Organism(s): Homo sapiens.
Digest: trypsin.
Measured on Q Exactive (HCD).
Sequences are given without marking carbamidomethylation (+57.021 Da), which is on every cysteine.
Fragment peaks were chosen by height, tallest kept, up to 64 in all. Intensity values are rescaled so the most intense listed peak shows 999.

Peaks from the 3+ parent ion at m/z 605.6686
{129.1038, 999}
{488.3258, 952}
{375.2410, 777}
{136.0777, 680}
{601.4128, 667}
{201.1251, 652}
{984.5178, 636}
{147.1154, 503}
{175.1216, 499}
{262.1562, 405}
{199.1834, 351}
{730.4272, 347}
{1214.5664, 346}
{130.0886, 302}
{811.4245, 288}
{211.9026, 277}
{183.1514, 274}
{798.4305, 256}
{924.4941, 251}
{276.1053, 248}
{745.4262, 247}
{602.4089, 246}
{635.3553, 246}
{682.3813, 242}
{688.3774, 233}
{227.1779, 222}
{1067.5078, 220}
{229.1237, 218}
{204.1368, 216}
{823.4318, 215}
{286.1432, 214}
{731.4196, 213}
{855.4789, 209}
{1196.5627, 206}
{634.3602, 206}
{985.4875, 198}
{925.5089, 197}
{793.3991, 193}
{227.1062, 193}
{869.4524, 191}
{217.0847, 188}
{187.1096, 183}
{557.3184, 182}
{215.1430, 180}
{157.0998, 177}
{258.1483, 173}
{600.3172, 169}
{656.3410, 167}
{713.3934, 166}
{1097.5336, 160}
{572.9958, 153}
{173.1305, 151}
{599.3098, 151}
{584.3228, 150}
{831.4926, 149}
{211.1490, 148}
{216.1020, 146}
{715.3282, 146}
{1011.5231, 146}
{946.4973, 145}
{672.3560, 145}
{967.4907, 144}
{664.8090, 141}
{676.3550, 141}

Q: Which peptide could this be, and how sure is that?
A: GVILHDYADTELLLSR, 0.99

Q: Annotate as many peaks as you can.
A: {"a2": 129.10, "y4": 488.33, "y3": 375.24, "immonium Y": 136.08, "y5": 601.41, "y1": 175.12, "y2": 262.16, "b11": 1214.57, "b7": 798.43, "b6": 635.36, "b10-H2O": 1067.51, "b11-H2O": 1196.56, "b8": 869.45, "b2": 157.10, "y7": 831.49}

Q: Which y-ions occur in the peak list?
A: y1, y2, y3, y4, y5 and y7.

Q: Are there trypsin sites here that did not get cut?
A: No site was missed.

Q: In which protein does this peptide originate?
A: [F-actin]-monooxygenase MICAL3 (MICAL3, Q7RTP6), residues 312 to 327.